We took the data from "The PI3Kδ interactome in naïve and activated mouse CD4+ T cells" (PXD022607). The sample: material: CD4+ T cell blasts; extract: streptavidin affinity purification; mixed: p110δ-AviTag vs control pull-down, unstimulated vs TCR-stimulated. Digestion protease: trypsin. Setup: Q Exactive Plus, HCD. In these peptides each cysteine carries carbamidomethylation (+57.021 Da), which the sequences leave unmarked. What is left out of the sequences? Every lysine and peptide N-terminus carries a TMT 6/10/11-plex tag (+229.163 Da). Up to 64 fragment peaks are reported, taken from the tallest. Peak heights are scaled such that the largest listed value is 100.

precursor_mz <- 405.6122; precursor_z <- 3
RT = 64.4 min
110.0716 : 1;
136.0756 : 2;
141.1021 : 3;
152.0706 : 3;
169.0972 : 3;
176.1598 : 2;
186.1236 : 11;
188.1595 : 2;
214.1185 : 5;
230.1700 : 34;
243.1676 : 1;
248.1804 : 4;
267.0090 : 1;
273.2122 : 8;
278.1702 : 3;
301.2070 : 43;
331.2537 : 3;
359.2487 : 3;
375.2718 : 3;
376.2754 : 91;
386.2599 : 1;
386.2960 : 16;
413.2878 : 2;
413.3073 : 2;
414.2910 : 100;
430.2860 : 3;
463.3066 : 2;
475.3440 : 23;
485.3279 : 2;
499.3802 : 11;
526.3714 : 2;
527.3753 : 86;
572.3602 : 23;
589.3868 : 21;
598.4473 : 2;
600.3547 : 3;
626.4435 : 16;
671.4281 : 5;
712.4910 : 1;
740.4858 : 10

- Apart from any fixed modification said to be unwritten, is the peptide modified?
  No reportable modification.

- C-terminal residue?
  Residue: lysine (K).

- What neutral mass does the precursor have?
  1213.815 Da. Working: subtract the proton mass 1.00728 from the m/z, then multiply by 3.

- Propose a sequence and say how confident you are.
  1. ALLVNVK, firm

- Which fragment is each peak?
  186.1236 (VN-CO internal); 214.1185 (VN internal); 230.1700 (cleaved tag); 273.2122 (a1); 301.2070 (b1); 359.2487 (y1-NH3); 376.2754 (y1); 386.2960 (a2); 414.2910 (b2); 475.3440 (y2); 499.3802 (a3); 527.3753 (b3); 572.3602 (y3-NH3); 589.3868 (y3); 598.4473 (a4); 626.4435 (b4); 671.4281 (y4-NH3); 712.4910 (a5); 740.4858 (b5)

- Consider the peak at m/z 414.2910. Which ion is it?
  For m/z 414.2910, the assignment is b2: the first 2 residues (AL), charge 1+.

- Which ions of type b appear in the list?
  b1, b2, b3, b4 and b5.

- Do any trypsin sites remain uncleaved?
  Zero missed sites.